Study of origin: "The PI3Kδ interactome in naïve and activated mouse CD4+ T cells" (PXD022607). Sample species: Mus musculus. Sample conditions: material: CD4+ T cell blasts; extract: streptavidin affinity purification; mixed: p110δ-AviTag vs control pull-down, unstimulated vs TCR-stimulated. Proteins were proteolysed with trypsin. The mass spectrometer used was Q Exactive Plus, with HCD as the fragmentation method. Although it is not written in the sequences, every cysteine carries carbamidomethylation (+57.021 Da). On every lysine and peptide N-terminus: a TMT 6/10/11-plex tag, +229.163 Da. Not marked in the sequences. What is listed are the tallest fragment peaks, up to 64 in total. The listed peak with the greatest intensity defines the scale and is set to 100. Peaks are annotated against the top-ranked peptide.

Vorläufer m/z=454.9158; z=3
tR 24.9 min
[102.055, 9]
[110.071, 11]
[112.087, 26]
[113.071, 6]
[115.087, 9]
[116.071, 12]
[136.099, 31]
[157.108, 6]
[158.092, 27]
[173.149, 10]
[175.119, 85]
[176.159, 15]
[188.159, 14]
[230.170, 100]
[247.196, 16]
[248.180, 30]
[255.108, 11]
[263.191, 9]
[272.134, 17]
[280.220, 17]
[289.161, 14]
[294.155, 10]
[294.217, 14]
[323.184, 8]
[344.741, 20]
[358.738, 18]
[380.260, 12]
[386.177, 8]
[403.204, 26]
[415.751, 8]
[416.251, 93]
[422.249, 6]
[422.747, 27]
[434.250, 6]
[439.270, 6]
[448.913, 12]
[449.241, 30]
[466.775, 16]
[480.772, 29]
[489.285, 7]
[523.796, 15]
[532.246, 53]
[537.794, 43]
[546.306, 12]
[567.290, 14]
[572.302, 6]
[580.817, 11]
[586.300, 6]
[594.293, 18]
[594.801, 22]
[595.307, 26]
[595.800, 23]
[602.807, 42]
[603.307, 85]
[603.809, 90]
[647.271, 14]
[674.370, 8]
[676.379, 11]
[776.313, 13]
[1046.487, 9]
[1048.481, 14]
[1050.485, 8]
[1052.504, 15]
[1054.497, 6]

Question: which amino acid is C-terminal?
The residue is arginine (R).

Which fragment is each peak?
y1: 175.119
y2: 289.161
y3: 403.204
y4: 532.246
y5: 647.271
y6: 776.313
b1 2+: 294.217
b2 2+: 358.738
b3 2+: 416.251
b4 2+: 480.772
b5 2+: 537.794
y1-H2O: 157.108
y1-NH3: 158.092
y2-NH3: 272.134
y3-NH3: 386.177
b6-NH3 2+: 586.300
parent-H2O 3+: 448.913
parent-NH3 3+: 449.241
immonium E: 102.055
immonium R-NH3: 112.087
tag ion: 230.170

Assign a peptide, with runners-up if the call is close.
KEDENNR
P(correct): 99%

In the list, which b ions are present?
b1, b2, b3, b4 and b5.

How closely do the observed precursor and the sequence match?
m/z calculated: 454.9174. Resulting error: -3.6 ppm.